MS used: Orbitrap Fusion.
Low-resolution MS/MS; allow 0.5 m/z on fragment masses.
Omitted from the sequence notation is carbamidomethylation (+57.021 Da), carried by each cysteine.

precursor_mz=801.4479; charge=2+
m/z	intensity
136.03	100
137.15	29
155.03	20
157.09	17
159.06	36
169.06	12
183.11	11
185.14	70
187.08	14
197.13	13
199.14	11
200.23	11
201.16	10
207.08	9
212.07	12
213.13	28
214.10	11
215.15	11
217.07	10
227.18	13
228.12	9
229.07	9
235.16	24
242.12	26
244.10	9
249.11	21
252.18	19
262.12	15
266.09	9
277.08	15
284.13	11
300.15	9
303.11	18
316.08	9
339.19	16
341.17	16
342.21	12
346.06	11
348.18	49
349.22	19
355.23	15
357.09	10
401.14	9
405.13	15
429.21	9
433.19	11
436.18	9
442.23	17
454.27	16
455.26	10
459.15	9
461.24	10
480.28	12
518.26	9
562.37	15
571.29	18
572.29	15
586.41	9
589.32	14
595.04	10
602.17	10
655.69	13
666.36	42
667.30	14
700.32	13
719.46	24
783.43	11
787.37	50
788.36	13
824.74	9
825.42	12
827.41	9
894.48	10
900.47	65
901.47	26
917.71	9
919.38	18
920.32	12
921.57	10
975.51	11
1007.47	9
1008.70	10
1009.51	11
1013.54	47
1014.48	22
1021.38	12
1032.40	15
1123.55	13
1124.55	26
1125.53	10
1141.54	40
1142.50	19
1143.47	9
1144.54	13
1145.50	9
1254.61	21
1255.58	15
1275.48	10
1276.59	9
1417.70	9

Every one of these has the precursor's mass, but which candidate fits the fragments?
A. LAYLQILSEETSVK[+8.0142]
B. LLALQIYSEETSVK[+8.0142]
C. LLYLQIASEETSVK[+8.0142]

The answer is A.

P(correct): 99%
Assignments: 136.03 (imm. Y), 155.03 (y1), 157.09 (a2), 185.14 (b2), 341.17 (y3), 348.18 (b3), 433.19 (a4), 442.23 (y4), 461.24 (b4), 571.29 (y5 or b5-H2O), 589.32 (b5), 700.32 (y6), 787.37 (y7), 788.36 (y7 isotope), 900.47 (y8), 901.47 (y8 isotope), 1013.54 (y9), 1014.48 (y9 isotope), 1123.55 (y10-H2O), 1124.55 (y10-NH3), 1125.53 (y10-NH3 isotope), 1141.54 (y10), 1142.50 (y10 isotope), 1254.61 (y11), 1255.58 (y11 isotope), 1417.70 (y12)